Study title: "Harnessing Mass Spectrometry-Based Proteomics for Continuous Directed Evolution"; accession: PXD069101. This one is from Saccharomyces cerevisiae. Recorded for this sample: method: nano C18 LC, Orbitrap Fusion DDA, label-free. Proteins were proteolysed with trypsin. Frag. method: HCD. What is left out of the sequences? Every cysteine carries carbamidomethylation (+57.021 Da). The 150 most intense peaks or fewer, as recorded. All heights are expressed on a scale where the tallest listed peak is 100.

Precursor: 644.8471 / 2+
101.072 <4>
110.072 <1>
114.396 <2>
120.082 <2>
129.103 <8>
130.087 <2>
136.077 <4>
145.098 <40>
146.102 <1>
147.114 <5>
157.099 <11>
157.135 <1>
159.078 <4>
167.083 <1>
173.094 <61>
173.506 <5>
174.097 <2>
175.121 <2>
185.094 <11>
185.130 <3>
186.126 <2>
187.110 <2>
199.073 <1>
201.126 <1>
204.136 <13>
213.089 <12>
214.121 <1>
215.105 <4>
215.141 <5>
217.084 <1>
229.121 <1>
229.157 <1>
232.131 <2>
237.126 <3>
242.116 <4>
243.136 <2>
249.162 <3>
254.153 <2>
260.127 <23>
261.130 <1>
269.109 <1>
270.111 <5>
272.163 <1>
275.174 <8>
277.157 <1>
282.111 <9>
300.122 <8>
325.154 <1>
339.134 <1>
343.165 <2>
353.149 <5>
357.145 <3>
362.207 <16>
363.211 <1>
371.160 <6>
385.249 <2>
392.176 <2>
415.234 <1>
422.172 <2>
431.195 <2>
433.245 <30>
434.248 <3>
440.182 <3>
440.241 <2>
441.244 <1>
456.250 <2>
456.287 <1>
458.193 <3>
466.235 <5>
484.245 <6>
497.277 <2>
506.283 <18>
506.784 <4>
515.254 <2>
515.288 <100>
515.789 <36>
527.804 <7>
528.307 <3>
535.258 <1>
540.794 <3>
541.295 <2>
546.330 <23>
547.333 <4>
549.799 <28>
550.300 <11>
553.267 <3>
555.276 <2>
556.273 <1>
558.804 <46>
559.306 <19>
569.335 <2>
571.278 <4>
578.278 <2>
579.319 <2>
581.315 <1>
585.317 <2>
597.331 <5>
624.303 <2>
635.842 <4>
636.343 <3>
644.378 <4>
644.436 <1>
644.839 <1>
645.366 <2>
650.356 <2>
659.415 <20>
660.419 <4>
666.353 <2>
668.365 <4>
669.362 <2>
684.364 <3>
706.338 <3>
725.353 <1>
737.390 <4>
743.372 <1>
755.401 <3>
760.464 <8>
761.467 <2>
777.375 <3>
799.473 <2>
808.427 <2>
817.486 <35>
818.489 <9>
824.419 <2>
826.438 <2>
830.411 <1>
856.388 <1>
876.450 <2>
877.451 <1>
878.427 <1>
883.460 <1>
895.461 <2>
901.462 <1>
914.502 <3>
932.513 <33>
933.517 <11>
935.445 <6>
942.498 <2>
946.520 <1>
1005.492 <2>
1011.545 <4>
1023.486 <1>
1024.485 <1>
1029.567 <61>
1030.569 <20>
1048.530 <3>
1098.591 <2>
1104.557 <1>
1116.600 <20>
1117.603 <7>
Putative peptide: TASPDGTLIASAGK
ID confidence: high
Next best: nothing close
Modifications: none; Molecular formula: C54H93N15O21; Precursor error: +9.8 ppm; Backbone bonds with an ion: 12 of 13; Organism: Saccharomyces cerevisiae; Stretches of unproven order: T1-A2
Fragment annotation: {"129.10": "y1-H2O", "130.09": "y1-NH3", "145.10": "a2", "146.10": "a2+i", "147.11": "y1", "157.10": "internal SP-CO", "157.14": "internal IA-CO", "159.08": "internal AS", "167.08": "internal SP-H2O", "173.09": "b2", "174.10": "b2+i", "185.09": "internal SP", "185.13": "internal IA", "186.13": "y2-H2O", "187.11": "y2-NH3", "204.14": "y2", "213.09": "internal PD", "215.14": "internal TL", "232.13": "a3", "242.12": "b3-H2O", "254.15": "internal GTL-H2O", "260.13": "b3", "261.13": "b3+i", "270.11": "internal PDG", "272.16": "internal GTL", "275.17": "y3", "282.11": "internal SPD-H2O", "300.12": "internal SPD", "357.15": "internal SPDG", "362.21": "y4", "363.21": "y4+i", "371.16": "internal ASPD", "385.25": "internal GTLI", "415.23": "y5-H2O", "433.25": "y5", "434.25": "y5+i", "484.25": "internal PDGTL", "506.28": "y11-H2O²⁺", "506.78": "y11-H2O²⁺+i", "515.29": "y11²⁺", "515.79": "y11²⁺+i", "546.33": "y6", "547.33": "y6+i", "549.80": "y12-H2O²⁺", "550.30": "y12-H2O²⁺+i", "558.80": "y12²⁺", "559.31": "y12²⁺+i", "585.32": "y13-H2O²⁺", "597.33": "internal PDGTLI", "635.84": "prec-H2O²⁺", "636.34": "prec-H2O²⁺+i", "659.42": "y7", "660.42": "y7+i", "725.35": "b8-H2O", "760.46": "y8", "761.47": "y8+i", "799.47": "y9-H2O", "817.49": "y9", "818.49": "y9+i", "914.50": "y10-H2O", "932.51": "y10", "933.52": "y10+i", "1029.57": "y11", "1030.57": "y11+i", "1098.59": "y12-H2O", "1116.60": "y12", "1117.60": "y12+i"}